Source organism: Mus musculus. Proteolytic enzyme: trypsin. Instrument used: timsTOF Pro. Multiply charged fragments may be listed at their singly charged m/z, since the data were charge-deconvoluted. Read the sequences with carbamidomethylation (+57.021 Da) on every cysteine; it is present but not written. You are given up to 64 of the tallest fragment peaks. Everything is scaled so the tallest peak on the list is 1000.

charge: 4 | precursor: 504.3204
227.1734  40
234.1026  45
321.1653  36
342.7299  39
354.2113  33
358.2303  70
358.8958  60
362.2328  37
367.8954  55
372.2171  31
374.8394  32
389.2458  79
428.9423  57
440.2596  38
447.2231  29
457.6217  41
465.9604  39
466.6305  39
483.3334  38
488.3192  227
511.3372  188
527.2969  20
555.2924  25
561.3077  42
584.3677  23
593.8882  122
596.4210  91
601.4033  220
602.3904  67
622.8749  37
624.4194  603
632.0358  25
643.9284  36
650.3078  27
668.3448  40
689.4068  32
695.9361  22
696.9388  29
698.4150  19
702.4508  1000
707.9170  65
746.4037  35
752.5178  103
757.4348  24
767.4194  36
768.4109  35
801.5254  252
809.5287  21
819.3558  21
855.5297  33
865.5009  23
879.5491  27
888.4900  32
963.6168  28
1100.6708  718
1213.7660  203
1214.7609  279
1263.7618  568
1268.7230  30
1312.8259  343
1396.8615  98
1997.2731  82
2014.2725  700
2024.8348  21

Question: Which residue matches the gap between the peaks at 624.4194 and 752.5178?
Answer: Observed difference: 128.0984. Matching residue: lysine (K). Residue mass: 128.0950.

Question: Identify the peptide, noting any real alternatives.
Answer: RLAGLLKPGGHLVTLVTLR
Confidence in the match: confident

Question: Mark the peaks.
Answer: y(6)-H2O^2 at 342.7299; y(3)-NH3 at 372.2171; y(3) at 389.2458; y(4) at 488.3192; b(5) at 511.3372; y(5)-NH3 at 584.3677; y(5) at 601.4033; y(12)-H2O^2 at 622.8749; b(6) at 624.4194; y(13)^2 at 695.9361; y(6) at 702.4508; b(7) at 752.5178; y(7) at 801.5254; b(17)-NH3^2 at 855.5297; b(10) at 963.6168; b(11) at 1100.6708; b(12) at 1213.7660; b(12) 13C at 1214.7609; b(13) at 1312.8259; b(14)-NH3 at 1396.8615; precursor at 2014.2725

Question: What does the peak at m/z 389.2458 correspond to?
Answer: mz=389.2458; ion=y(3); description=the last 3 residues (TLR), charge 1+

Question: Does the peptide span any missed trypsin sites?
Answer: After R1; 1 in total.

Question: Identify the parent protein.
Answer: Indolethylamine N-methyltransferase (Inmt, P40936), residues 183 to 201.

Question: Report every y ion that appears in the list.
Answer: y3, y4, y5, y6, y7 and y13.